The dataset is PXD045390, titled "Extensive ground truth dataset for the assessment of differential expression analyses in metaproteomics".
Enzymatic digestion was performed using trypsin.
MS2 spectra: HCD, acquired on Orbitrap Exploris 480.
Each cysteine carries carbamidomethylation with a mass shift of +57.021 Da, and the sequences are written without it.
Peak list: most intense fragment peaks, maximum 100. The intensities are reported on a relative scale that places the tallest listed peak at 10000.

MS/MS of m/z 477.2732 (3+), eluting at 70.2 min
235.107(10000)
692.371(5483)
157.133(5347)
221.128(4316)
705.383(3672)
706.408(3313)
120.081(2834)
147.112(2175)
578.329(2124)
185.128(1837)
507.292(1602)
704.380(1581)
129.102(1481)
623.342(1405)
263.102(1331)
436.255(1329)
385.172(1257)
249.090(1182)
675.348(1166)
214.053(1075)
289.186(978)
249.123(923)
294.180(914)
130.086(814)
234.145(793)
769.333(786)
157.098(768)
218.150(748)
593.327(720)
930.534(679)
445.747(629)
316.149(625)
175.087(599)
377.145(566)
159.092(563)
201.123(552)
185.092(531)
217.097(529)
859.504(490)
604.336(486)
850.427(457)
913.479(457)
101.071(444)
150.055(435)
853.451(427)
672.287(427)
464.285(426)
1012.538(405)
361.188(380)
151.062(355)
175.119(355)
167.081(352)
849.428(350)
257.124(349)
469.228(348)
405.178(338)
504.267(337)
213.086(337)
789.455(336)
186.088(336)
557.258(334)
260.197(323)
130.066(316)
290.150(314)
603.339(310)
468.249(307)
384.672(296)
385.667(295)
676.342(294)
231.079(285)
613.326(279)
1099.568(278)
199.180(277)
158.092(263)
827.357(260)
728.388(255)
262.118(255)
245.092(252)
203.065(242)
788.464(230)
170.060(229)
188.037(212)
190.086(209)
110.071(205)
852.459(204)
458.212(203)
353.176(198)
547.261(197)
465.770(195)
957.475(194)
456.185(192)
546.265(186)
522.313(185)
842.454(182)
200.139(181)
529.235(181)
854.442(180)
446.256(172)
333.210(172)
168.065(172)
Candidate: ALSDIAAIRGEVSK
Chance of being right: 0.99
Not ruled out: nothing close
Calculated monoisotopic mass: 1428.7936 Da
Precursor error: +2.9 ppm
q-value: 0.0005
Annotation: 157.133: a2 | 147.112: y1 | 185.128: b2 | 129.102: y1-H2O | 623.342: y12++ | 130.086: y1-NH3 | 234.145: y2 | 930.534: y9 | 859.504: y8 | 788.464: y7 | 465.770: y9++ | 522.313: y10++ | 333.210: y3
Probable second peptide in the scan: DFNAAFAAK (2+), giving 218.150: y2 | 263.102: b2 | 289.186: y3 | 377.145: b3 | 436.255: y4 | 507.292: y5 | 578.329: y6 | 692.371: y7